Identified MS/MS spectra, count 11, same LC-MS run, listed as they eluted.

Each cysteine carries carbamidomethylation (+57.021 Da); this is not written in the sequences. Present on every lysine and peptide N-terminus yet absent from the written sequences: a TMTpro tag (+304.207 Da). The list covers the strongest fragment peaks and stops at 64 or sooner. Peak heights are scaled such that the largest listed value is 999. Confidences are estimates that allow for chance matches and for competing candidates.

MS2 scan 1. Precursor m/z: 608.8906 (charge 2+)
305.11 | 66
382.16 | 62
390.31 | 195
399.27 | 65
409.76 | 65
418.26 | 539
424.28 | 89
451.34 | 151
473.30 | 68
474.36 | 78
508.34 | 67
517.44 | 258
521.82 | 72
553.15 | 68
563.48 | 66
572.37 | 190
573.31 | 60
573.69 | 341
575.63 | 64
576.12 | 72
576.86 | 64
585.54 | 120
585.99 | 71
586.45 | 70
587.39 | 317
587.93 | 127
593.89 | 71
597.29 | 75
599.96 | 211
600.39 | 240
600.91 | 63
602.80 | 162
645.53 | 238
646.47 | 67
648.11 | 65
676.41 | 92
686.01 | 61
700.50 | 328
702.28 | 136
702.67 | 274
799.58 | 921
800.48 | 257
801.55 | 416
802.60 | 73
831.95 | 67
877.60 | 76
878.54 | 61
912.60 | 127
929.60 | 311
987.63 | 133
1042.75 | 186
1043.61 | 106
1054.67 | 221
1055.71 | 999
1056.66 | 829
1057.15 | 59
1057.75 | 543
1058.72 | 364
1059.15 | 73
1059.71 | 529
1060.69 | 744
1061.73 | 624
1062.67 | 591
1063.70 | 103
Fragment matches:
390.31 → a(1)
399.27 → y(3)-NH3
418.26 → b(1)
517.44 → b(2)
572.37 → y(5)
573.31 → y(5) isotope
599.96 → precursor-H2O++
645.53 → b(3)
646.47 → b(3) isotope
700.50 → y(6)
799.58 → y(7)
800.48 → y(7) isotope
801.55 → b(5)
802.60 → b(5) isotope
912.60 → b(6)-NH3
929.60 → b(6)
1042.75 → b(7)
1043.61 → b(7) isotope
Likeliest peptide: IVQGVQLR
Conf.: almost certain
Molecular formula: C48[13C]7H98N14[15N]2O14
Monoisotopic mass: 1215.7624 Da
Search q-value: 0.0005

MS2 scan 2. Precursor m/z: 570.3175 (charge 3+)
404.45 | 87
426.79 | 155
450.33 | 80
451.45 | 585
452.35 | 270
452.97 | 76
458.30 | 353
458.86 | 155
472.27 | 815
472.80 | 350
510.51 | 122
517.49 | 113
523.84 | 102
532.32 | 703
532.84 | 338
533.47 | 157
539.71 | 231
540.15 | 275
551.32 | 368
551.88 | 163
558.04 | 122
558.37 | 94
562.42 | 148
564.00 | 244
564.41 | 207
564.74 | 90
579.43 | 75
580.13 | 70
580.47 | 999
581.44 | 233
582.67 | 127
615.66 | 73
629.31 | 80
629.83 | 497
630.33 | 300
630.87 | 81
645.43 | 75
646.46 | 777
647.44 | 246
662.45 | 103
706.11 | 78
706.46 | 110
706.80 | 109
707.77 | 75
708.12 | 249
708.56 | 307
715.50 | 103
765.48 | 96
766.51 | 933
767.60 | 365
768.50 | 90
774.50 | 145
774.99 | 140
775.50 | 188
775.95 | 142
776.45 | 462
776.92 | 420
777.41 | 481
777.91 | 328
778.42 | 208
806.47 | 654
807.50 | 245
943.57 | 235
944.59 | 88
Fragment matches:
451.45 → y(1)
472.27 → b(5)++
517.49 → b(2)
532.32 → y(5)++
562.42 → y(2)-H2O
564.41 → precursor-H2O+++
580.47 → y(2)
581.44 → y(2) isotope
629.83 → b(7)++
646.46 → b(3)
647.44 → b(3) isotope
766.51 → y(3)
767.60 → y(3) isotope
806.47 → b(4)
807.50 → b(4) isotope
943.57 → b(5)
944.59 → b(5) isotope
Likeliest peptide: VLECHWEK
Conf.: almost certain
Molecular formula: C65[13C]14H123N15[15N]4O20S
Monoisotopic mass: 1707.9264 Da
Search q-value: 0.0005

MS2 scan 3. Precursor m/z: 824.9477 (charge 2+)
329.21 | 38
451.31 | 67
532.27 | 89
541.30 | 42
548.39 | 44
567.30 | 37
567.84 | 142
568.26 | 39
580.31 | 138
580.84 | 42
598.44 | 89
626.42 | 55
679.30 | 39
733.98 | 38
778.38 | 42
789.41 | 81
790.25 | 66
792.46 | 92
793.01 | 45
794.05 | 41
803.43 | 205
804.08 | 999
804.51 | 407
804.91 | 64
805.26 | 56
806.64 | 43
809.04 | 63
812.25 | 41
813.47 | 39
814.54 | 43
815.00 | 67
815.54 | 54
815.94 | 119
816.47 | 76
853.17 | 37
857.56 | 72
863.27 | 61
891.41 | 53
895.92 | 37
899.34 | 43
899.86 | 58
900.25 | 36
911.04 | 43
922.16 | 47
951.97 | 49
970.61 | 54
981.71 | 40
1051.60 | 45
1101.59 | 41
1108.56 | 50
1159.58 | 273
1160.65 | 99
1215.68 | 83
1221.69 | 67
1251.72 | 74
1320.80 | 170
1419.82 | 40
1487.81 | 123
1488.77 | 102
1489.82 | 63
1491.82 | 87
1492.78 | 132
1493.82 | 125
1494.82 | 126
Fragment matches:
329.21 → y(3)
541.30 → y(5)
548.39 → b(2)
598.44 → y(6)
679.30 → b(3)
792.46 → b(4)
815.94 → precursor-H2O++
857.56 → y(8)
970.61 → y(9)
1051.60 → b(6)
1101.59 → y(10)
1108.56 → b(7)
1215.68 → y(11)
1221.69 → b(8)
1320.80 → b(9)
Likeliest peptide: ENMLCVGIVPGR
Conf.: highly likely
Molecular formula: C64[13C]7H122N18[15N]2O20S2
Monoisotopic mass: 1647.8761 Da
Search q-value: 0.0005

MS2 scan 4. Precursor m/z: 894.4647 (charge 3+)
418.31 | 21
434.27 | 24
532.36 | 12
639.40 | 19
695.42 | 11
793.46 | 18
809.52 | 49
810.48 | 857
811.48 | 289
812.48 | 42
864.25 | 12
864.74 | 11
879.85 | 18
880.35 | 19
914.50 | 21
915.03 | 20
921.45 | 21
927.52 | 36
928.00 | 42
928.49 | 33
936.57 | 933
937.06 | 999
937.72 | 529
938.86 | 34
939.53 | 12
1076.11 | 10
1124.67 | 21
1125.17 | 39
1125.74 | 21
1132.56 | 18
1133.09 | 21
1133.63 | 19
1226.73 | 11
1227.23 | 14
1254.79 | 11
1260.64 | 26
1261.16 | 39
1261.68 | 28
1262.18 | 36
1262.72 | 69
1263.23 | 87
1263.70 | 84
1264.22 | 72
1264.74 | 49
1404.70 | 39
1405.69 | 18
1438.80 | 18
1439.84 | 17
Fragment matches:
418.31 → b(1)
434.27 → y(4)
810.48 → b(4)
811.48 → b(4) isotope
921.45 → y(8)
927.52 → y(16)-H2O++
936.57 → y(16)++
1124.67 → b(16)++
1260.64 → b(8)-NH3
1404.70 → y(12)
1405.69 → y(12) isotope
Likeliest peptide: LNYDPTIRPICLPCTEGTTR
Conf.: highly likely
Molecular formula: C109[13C]7H190N30[15N]2O36S2
Monoisotopic mass: 2680.3637 Da
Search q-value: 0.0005

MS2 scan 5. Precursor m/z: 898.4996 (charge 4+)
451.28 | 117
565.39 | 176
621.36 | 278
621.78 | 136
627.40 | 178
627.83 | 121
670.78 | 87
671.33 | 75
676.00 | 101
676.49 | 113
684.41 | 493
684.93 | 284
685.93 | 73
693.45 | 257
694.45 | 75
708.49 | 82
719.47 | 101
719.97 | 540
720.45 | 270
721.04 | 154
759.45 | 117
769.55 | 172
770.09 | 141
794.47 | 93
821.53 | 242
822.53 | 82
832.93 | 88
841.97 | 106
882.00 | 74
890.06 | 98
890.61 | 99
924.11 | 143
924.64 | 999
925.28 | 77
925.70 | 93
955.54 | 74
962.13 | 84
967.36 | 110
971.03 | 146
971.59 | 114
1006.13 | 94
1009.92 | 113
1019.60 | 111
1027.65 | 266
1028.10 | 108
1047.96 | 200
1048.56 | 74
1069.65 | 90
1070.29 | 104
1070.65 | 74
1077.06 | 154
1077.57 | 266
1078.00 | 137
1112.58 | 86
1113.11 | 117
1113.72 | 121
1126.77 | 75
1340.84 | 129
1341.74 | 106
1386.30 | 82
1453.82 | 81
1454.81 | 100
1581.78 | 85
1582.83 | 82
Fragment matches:
451.28 → y(1)
565.39 → y(2)
627.40 → y(5)++
676.49 → y(3)-NH3
684.41 → y(6)++
693.45 → y(3)
694.45 → y(3) isotope
719.97 → y(7)++
769.55 → y(8)++
821.53 → y(4)
822.53 → y(4) isotope
841.97 → b(13)++
890.61 → y(10)++
955.54 → y(11)++
962.13 → b(15)-H2O++
971.03 → b(15)++
1027.65 → b(16)++
1069.65 → y(13)++
1077.06 → b(17)++
1112.58 → b(18)++
1340.84 → b(10)
1341.74 → b(10) isotope
1453.82 → b(11)
1581.78 → b(12)
1582.83 → b(12) isotope
Likeliest peptide: TQGGSQTNYVLQTEELVANKQQNK
Conf.: almost certain
Molecular formula: C136[13C]21H259N37[15N]6O51
Monoisotopic mass: 3589.9522 Da
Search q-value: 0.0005

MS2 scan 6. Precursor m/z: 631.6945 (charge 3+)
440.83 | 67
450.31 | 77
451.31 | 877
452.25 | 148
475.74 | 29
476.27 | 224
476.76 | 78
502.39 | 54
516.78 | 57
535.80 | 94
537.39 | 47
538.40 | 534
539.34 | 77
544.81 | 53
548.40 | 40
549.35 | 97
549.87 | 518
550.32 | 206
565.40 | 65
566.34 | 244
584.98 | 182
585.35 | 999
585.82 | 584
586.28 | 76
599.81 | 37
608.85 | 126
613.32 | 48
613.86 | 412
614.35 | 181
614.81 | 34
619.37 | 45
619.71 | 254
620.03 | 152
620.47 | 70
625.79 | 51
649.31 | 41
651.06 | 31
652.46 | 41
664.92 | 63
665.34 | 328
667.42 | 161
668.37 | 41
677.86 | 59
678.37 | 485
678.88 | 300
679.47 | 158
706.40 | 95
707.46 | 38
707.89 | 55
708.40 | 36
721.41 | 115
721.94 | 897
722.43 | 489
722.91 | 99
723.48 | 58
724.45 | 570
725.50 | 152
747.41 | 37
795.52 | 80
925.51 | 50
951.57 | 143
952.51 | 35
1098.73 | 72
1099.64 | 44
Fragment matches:
451.31 → y(1)
452.25 → y(1) isotope
476.27 → b(6)++
538.40 → y(2)
539.34 → y(2) isotope
549.87 → b(7)++
585.35 → b(8)++
613.86 → b(9)++
652.46 → a(3)
667.42 → y(3)
668.37 → y(3) isotope
678.37 → b(10)++
706.40 → y(4)-H2O
721.94 → b(11)++
724.45 → y(4)
725.50 → y(4) isotope
795.52 → y(5)
925.51 → y(6)-NH3
951.57 → b(6)
952.51 → b(6) isotope
1098.73 → b(7)
1099.64 → b(7) isotope
Likeliest peptide: LYVEAAFAGESK
Conf.: almost certain
Molecular formula: C75[13C]14H139N15[15N]4O25
Monoisotopic mass: 1892.0541 Da
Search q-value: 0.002

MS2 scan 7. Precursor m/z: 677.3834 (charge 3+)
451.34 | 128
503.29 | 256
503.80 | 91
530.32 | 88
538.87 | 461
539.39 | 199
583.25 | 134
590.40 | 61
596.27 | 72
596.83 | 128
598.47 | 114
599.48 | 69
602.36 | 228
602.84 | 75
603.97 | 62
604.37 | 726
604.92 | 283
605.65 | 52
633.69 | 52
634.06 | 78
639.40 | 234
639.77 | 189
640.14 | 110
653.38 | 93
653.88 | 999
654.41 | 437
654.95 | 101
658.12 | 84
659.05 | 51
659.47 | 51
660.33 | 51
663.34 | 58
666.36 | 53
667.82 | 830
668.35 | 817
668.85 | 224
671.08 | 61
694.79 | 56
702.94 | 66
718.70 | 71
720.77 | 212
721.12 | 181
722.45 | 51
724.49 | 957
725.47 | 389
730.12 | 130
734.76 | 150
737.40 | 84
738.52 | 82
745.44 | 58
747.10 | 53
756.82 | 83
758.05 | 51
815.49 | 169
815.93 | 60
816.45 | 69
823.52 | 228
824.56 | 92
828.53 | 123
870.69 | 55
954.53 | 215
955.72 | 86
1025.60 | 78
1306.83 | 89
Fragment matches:
538.87 → b(8)++
590.40 → b(3)-H2O
604.37 → b(9)++
653.88 → b(10)++
724.49 → y(6)
725.47 → y(6) isotope
815.49 → b(13)++
823.52 → y(7)
824.56 → y(7) isotope
954.53 → y(8)
955.72 → y(8) isotope
1025.60 → y(9)
1306.83 → b(10)
Likeliest peptide: TSDVLNAAMVPLIEPR
Conf.: highly likely
Molecular formula: C83[13C]7H153N21[15N]2O27S
Monoisotopic mass: 2029.1203 Da
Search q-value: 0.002

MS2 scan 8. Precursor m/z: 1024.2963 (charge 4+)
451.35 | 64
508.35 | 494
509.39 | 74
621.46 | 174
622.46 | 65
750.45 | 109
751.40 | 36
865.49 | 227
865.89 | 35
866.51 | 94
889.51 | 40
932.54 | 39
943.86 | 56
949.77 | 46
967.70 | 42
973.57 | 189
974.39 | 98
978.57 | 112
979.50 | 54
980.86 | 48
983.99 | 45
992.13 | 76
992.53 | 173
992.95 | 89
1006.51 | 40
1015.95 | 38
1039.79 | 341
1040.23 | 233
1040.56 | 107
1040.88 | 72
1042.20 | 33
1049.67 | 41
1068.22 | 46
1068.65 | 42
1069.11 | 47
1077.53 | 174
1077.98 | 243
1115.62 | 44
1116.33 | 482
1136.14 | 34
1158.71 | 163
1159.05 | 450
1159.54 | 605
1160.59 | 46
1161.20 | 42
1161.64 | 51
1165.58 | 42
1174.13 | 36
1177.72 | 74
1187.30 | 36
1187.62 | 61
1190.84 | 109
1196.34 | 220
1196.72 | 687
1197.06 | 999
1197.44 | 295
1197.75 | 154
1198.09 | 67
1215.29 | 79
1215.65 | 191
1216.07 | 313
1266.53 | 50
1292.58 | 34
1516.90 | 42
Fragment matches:
451.35 → y(1)
508.35 → y(2)
509.39 → y(2) isotope
621.46 → y(3)
622.46 → y(3) isotope
750.45 → y(4)
751.40 → y(4) isotope
865.49 → y(5)
932.54 → b(6)
978.57 → y(6)
979.50 → y(6) isotope
992.53 → b(24)+++
1039.79 → b(26)+++ or y(17)-H2O++
1049.67 → y(7)
1068.65 → b(16)++
1077.53 → b(27)+++
1159.05 → b(29)+++
1161.20 → y(19)++
1177.72 → y(9)
1196.72 → b(30)+++
1215.65 → b(31)+++
Likeliest peptide: WSGPLSLQEVDEQPQHPLHVTYAGAALDELGK
Conf.: highly likely
Molecular formula: C172[13C]14H287N43[15N]4O56
Monoisotopic mass: 4093.1406 Da
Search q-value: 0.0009

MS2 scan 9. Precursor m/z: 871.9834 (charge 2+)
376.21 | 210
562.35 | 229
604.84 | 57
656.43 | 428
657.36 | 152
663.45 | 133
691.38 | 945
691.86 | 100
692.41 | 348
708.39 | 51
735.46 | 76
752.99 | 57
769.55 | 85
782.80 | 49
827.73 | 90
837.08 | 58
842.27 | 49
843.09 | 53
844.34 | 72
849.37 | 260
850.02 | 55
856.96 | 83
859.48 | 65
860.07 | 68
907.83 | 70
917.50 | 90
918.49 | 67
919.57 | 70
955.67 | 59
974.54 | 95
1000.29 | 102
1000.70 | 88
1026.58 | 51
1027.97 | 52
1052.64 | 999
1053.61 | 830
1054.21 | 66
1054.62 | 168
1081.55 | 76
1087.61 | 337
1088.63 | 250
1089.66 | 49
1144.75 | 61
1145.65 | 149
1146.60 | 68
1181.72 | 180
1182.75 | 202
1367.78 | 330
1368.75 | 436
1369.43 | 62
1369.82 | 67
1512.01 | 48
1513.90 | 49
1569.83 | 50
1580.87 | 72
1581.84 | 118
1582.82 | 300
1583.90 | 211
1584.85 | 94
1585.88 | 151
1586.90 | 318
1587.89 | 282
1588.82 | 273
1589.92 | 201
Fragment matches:
376.21 → b(1)
562.35 → b(2)
656.43 → y(6)
657.36 → y(6) isotope
663.45 → a(3)
691.38 → b(3)
769.55 → y(7)
955.67 → y(8)
974.54 → b(5)
1052.64 → y(9)
1053.61 → y(9) isotope
1087.61 → b(6)
1088.63 → b(6) isotope
1181.72 → y(10)
1367.78 → y(11)
Likeliest peptide: AWEPWLPAEALR
Conf.: almost certain
Molecular formula: C77[13C]7H124N18[15N]2O20
Monoisotopic mass: 1741.9476 Da
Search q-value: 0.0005

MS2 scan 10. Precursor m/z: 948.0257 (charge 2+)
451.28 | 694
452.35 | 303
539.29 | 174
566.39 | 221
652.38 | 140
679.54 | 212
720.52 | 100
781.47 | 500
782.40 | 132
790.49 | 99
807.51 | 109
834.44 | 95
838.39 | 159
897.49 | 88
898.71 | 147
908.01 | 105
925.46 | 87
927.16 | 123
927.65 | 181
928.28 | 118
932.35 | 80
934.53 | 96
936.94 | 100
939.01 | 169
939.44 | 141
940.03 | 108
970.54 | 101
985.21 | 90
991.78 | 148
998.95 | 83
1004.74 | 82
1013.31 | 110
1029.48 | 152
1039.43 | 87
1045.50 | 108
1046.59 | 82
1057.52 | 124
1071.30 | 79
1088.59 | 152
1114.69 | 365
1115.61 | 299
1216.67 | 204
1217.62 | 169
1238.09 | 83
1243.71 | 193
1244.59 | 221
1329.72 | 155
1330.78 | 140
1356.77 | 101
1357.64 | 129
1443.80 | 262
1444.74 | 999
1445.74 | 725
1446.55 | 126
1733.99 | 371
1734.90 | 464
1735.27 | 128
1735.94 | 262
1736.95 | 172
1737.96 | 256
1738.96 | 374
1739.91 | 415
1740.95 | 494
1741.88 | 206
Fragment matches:
451.28 → y(1)
539.29 → b(2)
566.39 → y(2)
652.38 → b(3)
679.54 → y(3)
781.47 → b(4)
782.40 → b(4) isotope
790.49 → y(4)-NH3
807.51 → y(4)
838.39 → b(5)
897.49 → a(6)
925.46 → b(6)
939.01 → precursor-H2O++
970.54 → y(5)
1057.52 → y(6)
1088.59 → b(7)
1114.69 → y(7)
1115.61 → y(7) isotope
1216.67 → b(8)
1217.62 → b(8) isotope
1243.71 → y(8)
1329.72 → b(9)
1330.78 → b(9) isotope
1356.77 → y(9)
1443.80 → y(10)
1444.74 → b(10)
1445.74 → b(10) isotope
Likeliest peptide: FSIEGSYQLDK
Conf.: almost certain
Molecular formula: C74[13C]14H137N15[15N]4O26
Monoisotopic mass: 1894.0333 Da
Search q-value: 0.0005

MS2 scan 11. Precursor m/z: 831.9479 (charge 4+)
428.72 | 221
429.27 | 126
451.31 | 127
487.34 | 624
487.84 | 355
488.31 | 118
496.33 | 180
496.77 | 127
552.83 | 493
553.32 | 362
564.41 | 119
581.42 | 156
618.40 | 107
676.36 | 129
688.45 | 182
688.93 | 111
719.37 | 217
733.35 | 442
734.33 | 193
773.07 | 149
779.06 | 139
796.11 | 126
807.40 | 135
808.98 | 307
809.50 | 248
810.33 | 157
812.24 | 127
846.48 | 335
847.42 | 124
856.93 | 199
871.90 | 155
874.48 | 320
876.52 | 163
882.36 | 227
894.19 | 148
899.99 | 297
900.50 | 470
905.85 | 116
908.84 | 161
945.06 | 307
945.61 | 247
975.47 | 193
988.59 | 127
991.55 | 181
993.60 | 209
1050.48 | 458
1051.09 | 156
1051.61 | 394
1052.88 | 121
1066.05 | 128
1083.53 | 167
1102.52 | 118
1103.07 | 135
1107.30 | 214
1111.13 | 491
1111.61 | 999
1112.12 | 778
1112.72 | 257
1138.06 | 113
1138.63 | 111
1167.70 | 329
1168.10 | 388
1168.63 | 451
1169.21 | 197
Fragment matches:
618.40 → y(5)
733.35 → y(6)
734.33 → y(6) isotope
846.48 → y(7)
847.42 → y(7) isotope
874.48 → b(6)-H2O
975.47 → y(18)++ or y(8)-H2O
991.55 → b(7)
993.60 → y(8)
1050.48 → y(9)
1111.13 → y(21)++
1138.06 → b(20)++
1167.70 → y(22)++
Likeliest peptide: LQGTTSVLGDVQLTVASSNVGFIDTDQVR
Conf.: highly likely
Molecular formula: C137[13C]7H239N37[15N]2O50
Monoisotopic mass: 3323.7534 Da
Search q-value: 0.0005

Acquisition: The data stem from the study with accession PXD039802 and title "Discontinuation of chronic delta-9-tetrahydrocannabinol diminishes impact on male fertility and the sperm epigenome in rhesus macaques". Sampled organism(s): Macaca mulatta. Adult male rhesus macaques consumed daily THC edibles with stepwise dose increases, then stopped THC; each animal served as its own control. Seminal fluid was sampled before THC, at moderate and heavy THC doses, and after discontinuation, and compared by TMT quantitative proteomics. Seminal fluid proteins digested on S-Trap micro with trypsin, labelled with TMTpro 18-plex in two plexes with pooled references; 2D reversed-phase fractionation (20 fractions), 140-min LC, Orbitrap Fusion SPS-MS3. Peptides were generated by digestion with trypsin. Acquisition was done on Orbitrap Fusion. Expect fragment mass errors of up to 0.5 m/z.